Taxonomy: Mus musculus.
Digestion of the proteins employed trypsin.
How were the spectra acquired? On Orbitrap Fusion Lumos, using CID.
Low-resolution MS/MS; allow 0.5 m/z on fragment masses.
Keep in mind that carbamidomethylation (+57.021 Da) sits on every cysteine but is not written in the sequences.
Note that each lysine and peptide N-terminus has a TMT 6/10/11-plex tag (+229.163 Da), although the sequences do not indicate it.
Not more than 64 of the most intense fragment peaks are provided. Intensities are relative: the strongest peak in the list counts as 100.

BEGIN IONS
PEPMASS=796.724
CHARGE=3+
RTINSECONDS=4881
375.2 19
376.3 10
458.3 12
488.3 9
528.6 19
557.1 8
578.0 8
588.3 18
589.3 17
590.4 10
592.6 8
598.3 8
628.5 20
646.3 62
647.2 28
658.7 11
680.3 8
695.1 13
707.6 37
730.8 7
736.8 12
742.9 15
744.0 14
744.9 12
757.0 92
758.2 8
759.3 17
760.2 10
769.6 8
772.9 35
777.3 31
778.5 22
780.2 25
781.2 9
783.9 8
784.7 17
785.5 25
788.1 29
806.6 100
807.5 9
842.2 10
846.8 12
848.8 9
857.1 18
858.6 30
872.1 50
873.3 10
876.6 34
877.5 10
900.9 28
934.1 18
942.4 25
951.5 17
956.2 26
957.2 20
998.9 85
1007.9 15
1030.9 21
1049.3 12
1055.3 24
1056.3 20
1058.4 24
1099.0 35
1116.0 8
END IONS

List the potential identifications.
CCSGYVVQDDVVMGTLTVR, probability 99%

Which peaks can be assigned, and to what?
375.2 is y3; 646.3 is y6; 777.3 is y7; 857.1 is b5; 956.2 is b6; 1055.3 is b7; 707.6 is b10++; 757.0 is b11++; 806.6 is b12++; 872.1 is b13++; 759.3 is y7-H2O; 488.3 is y4 or y9++; 876.6 is y8 or y16++; 647.2 is y6 isotope; 760.2 is y7-H2O isotope; 1056.3 is b7 isotope